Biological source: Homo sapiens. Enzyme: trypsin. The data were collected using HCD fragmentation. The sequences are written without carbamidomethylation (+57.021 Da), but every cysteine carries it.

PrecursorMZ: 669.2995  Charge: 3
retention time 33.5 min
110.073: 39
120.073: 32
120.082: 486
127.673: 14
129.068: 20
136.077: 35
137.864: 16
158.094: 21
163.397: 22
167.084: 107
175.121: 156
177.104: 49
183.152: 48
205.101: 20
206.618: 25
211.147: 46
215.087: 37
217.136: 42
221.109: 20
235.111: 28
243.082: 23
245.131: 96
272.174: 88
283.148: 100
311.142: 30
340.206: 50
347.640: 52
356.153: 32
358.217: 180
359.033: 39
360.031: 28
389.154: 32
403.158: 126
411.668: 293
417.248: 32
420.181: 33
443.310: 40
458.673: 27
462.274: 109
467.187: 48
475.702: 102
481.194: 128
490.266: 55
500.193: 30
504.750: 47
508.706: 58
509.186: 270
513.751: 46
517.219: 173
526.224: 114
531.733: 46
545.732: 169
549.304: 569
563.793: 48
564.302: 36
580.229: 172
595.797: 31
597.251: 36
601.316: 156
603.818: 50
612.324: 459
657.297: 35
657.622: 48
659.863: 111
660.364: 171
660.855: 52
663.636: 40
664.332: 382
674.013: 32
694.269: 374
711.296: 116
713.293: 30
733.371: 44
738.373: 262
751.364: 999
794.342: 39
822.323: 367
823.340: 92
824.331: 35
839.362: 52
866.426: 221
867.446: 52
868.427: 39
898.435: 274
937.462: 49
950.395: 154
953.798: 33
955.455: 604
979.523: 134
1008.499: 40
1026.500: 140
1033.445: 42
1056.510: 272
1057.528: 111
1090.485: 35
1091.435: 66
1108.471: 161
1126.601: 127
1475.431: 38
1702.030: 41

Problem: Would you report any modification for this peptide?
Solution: Yes. Modification(s): cyclisation to pyroglutamate on the N-terminus.

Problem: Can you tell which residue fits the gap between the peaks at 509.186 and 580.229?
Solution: Difference 71.043, in line with alanine (A) (residue mass 71.037).

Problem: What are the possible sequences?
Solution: [Gln->pyro-Glu]-QMEHANQQTGFSDSSSLR (almost certain, 99%)

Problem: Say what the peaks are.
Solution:
imm. H	110.073
imm. F	120.082
y1-NH3	158.094
y1	175.121
int GF-CO	177.104
int GF	205.101
a2	215.087
int FS	235.111
b2	243.082
b6++	347.640
y3-NH3	358.217
b7-NH3++	403.158
b7++	411.668
y4	462.274
b8-NH3++	467.187
b8++	475.702
a4	481.194
b4	509.186
b9-H2O++	517.219
b9++	526.224
b10-H2O++	545.732
y5	549.304
b5	580.229
parent-NH3+++	663.636
y6	664.332
b6	694.269
y7	751.364
b7	822.323
y8	898.435
y9-H2O	937.462
b8	950.395
y9	955.455
b9-H2O	1033.445
y10	1056.510
b10-NH3	1091.435
b10	1108.471
Looks chimeric with: LPFIQHSQNPR [z=2] - b2 211.147, y2 272.174, y5 601.316, y6 738.373, y7 866.426, y8 979.523